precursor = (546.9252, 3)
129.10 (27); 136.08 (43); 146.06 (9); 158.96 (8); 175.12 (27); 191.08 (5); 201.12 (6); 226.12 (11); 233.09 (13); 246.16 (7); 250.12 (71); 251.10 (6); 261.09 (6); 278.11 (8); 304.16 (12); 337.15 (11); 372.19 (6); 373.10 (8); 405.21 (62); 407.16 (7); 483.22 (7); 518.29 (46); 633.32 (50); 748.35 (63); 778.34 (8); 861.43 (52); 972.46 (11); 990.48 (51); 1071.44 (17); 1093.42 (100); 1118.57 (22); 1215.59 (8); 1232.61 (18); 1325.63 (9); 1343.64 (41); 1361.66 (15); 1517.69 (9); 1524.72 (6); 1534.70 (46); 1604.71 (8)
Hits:
1. NYENKELDDLTER 0.99
Elemental formula: C68H107N19O28; Monoisotopic mass: 1637.7533 Da; Mass error: +0.3 ppm; Explained intensity: 67%; Bonds covered: 12 of 12; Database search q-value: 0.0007; Source protein: Peptide/opine/nickel ABC uptake transporter, substrate-binding protein (NCAV_0776, A0A2K5AQR5); Position in protein: 300-312; Taxon: Candidatus Nitrosocaldus; Neutral mass: 1637.754 Da; Cleavage: one end was not made by the enzyme; Order not fixed by the main ion series: none
Ion assignments:
y1	175.12
y2	304.16
y3	405.21
y4	518.29
y5	633.32
y6	748.35
y7	861.43
y8	990.48
y9	1118.57
y10	1232.61
y11	1361.66
y12	1524.72
b2	278.11
b3	407.16
b6	778.34
y8-H2O	972.46
y10-NH3	1215.59
y11-H2O	1343.64
b2-NH3	261.09
a2	250.12
int. ENK	372.19
Imm-Y	136.08

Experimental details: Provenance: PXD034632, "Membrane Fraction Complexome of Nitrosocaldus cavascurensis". Species: Candidatus Nitrosocaldus cavascurensis. The study investigates the subunit composition of the archaeal ammonia monooxygenase (AMO) complex using blue-native PAGE complexome profiling of membrane protein complexes. This dataset covers the thermophilic ammonia-oxidizing archaeon Nitrosocaldus cavascurensis, grown as a bioreactor batch culture; selected gel bands from one membrane preparation were analysed by mass spectrometry. Conditions of this sample: material: cell membrane fraction; medium: freshwater medium with 1 mM ammonium chloride and 1 mM pyruvate; setting: bioreactor batch culture at 68 °C, pH 7.0; extract: n-dodecyl-beta-D-maltoside solubilized membrane proteins, blue-native PAGE gel bands. The digest was prepared with trypsin. Note that the instrument was Q Exactive HF. The software merged each recognised isotope cluster into one peak at charge 1.